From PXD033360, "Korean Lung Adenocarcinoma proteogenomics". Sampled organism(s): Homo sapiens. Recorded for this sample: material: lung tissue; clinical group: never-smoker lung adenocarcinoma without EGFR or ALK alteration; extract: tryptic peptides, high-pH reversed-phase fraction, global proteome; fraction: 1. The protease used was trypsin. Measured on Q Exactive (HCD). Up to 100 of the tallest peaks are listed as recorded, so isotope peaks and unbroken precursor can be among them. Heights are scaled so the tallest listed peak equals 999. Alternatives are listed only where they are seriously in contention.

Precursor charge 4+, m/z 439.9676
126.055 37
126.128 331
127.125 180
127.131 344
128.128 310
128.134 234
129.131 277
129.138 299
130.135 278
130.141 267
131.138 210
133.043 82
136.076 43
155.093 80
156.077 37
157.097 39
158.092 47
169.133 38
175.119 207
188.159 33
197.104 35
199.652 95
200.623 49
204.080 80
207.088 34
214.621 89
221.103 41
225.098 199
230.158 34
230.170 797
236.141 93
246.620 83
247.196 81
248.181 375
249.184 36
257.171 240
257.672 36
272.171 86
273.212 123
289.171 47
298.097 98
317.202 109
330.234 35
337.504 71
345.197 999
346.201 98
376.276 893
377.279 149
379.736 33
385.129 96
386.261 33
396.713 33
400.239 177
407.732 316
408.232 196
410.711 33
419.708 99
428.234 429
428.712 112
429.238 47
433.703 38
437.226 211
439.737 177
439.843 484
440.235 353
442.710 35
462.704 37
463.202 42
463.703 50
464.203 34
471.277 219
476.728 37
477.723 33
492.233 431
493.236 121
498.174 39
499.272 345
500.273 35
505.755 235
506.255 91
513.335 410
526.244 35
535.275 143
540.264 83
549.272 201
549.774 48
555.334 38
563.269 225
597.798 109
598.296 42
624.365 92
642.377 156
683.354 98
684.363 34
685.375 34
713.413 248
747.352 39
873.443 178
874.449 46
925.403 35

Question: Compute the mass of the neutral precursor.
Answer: It comes to 1755.841 Da, via (m/z − 1.00728) × 4.

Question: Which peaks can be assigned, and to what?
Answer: 126.128 tag reporter, 127.125 tag reporter, 127.131 tag reporter, 128.128 tag reporter, 128.134 tag reporter, 129.131 tag reporter, 129.138 tag reporter, 130.135 tag reporter, 130.141 tag reporter, 131.138 tag reporter, 133.043 immonium C(cam), 197.104 int SH-CO, 207.088 int SH-H2O, 225.098 int SH, 230.170 cleaved tag, 257.171 y2++, 257.672 y2++ isotope, 298.097 int HC(cam), 317.202 a1+, 337.504 y6+++, 345.197 b1+, 346.201 b1+ isotope, 376.276 y1+, 377.279 y1+ isotope, 385.129 int SHC(cam), 428.234 b2-CH4SO+, 428.712 y5-NH3++, 429.238 b2-CH4SO+ isotope, 433.703 b6-H2O++, 437.226 y5++, 442.710 b6++, 492.233 b2+, 493.236 b2+ isotope, 498.174 int HC(cam)AE, 499.272 b3-CH4SO+, 500.273 b3-CH4SO+ isotope, 505.755 y6++, 506.255 y6++ isotope, 513.335 y2+, 535.275 a3+, 540.264 y7-H2O++, 549.272 y7++, 549.774 y7++ isotope, 563.269 b3+, 597.798 y8++, 598.296 y8++ isotope, 624.365 y3-H2O+, 642.377 y3+, 683.354 b5-CH4SO+, 684.363 b5-CH4SO+ isotope, 713.413 y4+, 747.352 b5+, 873.443 y5+, 874.449 y5+ isotope

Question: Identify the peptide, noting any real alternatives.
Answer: {"(tmt)-DM(ox)APSHC(cam)AEHK(tmt)": 0.99}

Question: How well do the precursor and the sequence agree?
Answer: The computed m/z is 439.9682; the error is therefore -1.4 ppm.